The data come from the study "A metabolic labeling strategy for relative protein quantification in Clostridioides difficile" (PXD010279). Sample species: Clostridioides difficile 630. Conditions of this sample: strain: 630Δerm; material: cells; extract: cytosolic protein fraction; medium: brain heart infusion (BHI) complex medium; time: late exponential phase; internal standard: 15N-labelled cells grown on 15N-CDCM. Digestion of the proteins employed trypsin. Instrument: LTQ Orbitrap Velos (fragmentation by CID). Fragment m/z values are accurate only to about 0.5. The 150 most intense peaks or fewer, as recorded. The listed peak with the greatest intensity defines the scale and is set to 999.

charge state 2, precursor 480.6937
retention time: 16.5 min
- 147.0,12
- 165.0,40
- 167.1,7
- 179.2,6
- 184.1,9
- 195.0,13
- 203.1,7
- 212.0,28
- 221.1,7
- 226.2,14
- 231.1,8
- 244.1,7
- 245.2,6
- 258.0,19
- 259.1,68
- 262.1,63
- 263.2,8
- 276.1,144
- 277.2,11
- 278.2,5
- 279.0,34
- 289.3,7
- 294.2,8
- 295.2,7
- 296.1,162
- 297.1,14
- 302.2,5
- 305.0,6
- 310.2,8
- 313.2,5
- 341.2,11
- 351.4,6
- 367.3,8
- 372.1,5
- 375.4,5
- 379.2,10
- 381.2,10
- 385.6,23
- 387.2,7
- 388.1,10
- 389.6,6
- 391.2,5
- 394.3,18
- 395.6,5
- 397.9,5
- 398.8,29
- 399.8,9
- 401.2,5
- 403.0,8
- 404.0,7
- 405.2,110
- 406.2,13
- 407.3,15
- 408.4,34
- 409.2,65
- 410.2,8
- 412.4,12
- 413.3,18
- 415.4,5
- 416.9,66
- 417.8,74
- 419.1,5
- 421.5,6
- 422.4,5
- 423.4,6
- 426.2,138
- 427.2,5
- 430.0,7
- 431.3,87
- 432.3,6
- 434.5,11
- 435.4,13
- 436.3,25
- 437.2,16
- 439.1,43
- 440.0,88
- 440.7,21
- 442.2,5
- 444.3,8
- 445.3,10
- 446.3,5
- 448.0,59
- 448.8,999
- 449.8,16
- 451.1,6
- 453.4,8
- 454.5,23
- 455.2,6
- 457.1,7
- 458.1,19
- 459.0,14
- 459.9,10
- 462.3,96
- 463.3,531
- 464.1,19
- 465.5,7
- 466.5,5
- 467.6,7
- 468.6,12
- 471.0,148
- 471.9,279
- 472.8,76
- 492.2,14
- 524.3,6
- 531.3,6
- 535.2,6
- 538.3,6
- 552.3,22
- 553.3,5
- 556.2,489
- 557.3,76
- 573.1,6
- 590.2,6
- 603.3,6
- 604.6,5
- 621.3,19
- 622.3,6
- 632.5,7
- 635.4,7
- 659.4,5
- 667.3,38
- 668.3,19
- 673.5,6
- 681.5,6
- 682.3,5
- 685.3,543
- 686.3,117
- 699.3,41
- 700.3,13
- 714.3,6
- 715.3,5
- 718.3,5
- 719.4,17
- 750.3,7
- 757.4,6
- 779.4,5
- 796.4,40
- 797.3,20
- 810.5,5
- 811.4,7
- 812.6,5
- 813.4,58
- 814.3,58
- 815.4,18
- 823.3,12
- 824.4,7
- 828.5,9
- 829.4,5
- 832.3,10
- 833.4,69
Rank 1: M[+15.9949]QEFM[+15.9949]DK
Probability: 0.99
Modified residues: oxidation on M1 and oxidation on M5; Chemical formula: C39H61N9O15S2; Theoretical neutral mass: 959.3729 Da; Share of listed intensity explained: 37%; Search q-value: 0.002; Protein match: Proline--tRNA ligase 2 (proS2, Q18CD7); Protein positions: 55-61; Species: Clostridioides difficile; Observed mass: 959.373 Da; Residues the ladder does not order: none
Annotation:
259.1	b2-NH3
262.1	y2
276.1	b2
405.2	b3
406.2	b3 isotope
409.2	y3
410.2	y3 isotope
471.9	parent-H2O++
552.3	b4
553.3	b4 isotope
556.2	y4
557.3	y4 isotope
667.3	y5-H2O
668.3	y5-H2O isotope
685.3	y5
686.3	y5 isotope
699.3	b5
700.3	b5 isotope
813.4	y6
814.3	b6
815.4	b6 isotope